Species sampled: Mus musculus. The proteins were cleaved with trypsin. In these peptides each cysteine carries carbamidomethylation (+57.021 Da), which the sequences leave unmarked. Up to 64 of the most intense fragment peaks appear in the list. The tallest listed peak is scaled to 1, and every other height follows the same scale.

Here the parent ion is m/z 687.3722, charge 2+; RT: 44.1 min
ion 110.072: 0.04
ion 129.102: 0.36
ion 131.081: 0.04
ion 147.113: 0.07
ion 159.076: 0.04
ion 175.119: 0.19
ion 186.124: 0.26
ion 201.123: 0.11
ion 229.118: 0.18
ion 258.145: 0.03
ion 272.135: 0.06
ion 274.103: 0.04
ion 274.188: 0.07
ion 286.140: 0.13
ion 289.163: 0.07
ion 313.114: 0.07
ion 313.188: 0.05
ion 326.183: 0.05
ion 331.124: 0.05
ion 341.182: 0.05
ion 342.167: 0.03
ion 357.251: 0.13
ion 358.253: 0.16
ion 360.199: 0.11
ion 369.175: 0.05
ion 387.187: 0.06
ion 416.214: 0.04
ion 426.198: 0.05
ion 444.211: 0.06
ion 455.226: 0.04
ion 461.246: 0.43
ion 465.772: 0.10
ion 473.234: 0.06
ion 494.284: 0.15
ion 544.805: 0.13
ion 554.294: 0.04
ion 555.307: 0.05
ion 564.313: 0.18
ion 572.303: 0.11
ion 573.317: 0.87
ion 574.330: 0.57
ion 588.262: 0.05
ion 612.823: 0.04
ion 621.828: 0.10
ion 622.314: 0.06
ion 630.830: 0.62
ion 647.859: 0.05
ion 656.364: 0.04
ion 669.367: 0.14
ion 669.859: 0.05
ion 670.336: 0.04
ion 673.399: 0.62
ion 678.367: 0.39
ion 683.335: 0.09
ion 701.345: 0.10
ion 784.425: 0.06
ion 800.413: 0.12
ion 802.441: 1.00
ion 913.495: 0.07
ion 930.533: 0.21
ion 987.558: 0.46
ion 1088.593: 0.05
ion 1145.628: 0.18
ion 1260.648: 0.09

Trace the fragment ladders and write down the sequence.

Precursor m/z = 687.3722, charge = 2+, neutral mass = 1372.730 Da.

y series, read from the C-terminus, starting from water plus a proton (19.018):
y1 175.119: +156.101 = R
y2 289.163: +114.044 = N
y3 360.199: +71.036 = A
y4 461.246: +101.047 = T
y5 574.330: +113.084 = L/I
y6 673.399: +99.069 = V
y7 802.441: +129.042 = E
y8 930.533: +128.092 = K
y9 987.558: +57.025 = G
y11 1145.628: +158.070 = possibly A + S, or G + T (order not shown)
y12 1260.648: +115.020 = D
The whole peptide (MH+) lies 113.09 above the last y ion, matching L/I

b ladder, starting at 1.007 for a proton, read from the N-terminus:
b2 229.118: +228.111 = possibly D + L/I, or E + V, or M + P (order not shown)
b3 286.140: +57.022 = G
b4 387.187: +101.047 = T
b5 444.211: +57.024 = G
b6 572.303: +128.092 = K
b7 701.345: +129.042 = E
b8 800.413: +99.068 = V
b9 913.495: +113.082 = L/I

The match is IDGTGKEVITANR (calculated mass 1372.731 Da). The masses do not tell L from I, so that choice is not read from the ladders.

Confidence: very strong
Peaks accounted for:
m/z 175.119: y1
m/z 289.163: y2
m/z 360.199: y3
m/z 461.246: y4
m/z 574.330: y5
m/z 673.399: y6
m/z 802.441: y7
m/z 930.533: y8
m/z 465.772: y8^2+
m/z 987.558: y9
m/z 494.284: y9^2+
m/z 544.805: y10^2+
m/z 1145.628: y11
m/z 573.317: y11^2+
m/z 1260.648: y12
m/z 630.830: y12^2+
m/z 229.118: b2
m/z 286.140: b3
m/z 387.187: b4
m/z 444.211: b5
m/z 572.303: b6
m/z 701.345: b7
m/z 800.413: b8
m/z 913.495: b9
m/z 272.135: y2-NH3
m/z 784.425: y7-H2O
m/z 564.313: y11-H2O^2+
m/z 621.828: y12-H2O^2+
m/z 622.314: y12-NH3^2+
m/z 369.175: b4-H2O
m/z 426.198: b5-H2O
m/z 554.294: b6-H2O
m/z 683.335: b7-H2O
m/z 342.167: b7-H2O^2+
m/z 201.123: a2
m/z 258.145: a3
m/z 416.214: a5
m/z 678.367: precursor-H2O^2+
m/z 131.081: internal-GT-CO
m/z 159.076: internal-GT
m/z 186.124: internal-GK
m/z 274.103: internal-DGT
m/z 331.124: internal-DGTG